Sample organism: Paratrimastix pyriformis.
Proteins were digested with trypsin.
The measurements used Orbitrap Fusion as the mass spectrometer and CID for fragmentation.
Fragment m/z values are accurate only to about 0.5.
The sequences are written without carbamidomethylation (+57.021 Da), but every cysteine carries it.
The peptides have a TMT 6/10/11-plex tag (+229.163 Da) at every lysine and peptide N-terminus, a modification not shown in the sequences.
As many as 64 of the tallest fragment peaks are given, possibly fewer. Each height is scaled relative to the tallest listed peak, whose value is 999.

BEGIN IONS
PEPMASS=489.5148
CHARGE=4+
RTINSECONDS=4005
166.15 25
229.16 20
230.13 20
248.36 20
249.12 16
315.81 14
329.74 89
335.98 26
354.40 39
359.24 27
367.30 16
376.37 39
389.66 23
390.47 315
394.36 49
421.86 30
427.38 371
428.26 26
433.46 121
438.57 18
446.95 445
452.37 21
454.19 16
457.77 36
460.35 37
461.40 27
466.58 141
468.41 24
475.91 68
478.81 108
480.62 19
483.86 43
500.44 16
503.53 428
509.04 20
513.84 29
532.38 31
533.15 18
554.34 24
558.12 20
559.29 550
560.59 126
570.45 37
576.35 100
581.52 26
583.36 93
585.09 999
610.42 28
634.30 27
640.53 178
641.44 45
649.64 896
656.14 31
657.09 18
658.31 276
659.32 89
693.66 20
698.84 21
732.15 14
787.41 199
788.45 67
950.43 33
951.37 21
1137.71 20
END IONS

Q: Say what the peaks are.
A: 376.37 is y1 +K, 570.45 is y3 +GH, 354.40 is y4++ +H, 446.95 is y6++ +NA, 503.53 is y7++ +L, 585.09 is y8++ +Y, 390.47 is y8+++, 649.64 is y9++ +E, 433.46 is y9+++, 698.84 is y10++ +V, 559.29 is b3 +EEA, 658.31 is b4 +V, 329.74 is b4++, 787.41 is b5 +E, 950.43 is b6 +Y, 475.91 is b6++, 532.38 is b7++ +L, 427.38 is y9-H2O+++, 466.58 is y10+++ or b6-H2O++, 640.53 is y9-H2O++ or b4-H2O, 659.32 is b4 M+1, 788.45 is b5 M+1, 951.37 is b6 M+1

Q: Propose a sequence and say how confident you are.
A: EEAVEYLNAHGHK - 99%

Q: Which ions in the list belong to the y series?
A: y1, y3, y4, y6, y7, y8, y9 and y10.

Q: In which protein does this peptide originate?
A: pyruvate dehydrogenase (NADP(+)) (B0F472), residues 283 to 295; it is shared, with other genes numbering 1.